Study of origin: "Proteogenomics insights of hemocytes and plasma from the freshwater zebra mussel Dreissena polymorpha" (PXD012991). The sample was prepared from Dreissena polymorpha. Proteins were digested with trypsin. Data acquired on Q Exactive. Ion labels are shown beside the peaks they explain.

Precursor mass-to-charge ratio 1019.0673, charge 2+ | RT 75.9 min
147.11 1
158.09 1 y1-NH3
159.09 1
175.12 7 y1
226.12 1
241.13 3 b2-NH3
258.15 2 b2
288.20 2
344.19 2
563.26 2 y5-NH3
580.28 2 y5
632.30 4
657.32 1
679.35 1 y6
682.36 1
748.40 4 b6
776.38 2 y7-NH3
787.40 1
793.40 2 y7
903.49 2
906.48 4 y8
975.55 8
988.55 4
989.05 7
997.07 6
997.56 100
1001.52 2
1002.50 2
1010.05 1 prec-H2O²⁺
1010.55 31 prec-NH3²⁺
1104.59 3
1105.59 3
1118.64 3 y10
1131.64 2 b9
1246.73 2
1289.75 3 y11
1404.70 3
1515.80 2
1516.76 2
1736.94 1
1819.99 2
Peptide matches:
* TRITFEK[+43.0058]VILNVGNAYR	moderate, 75%
* other	very low, 25%
Measured neutral mass: 2036.120 Da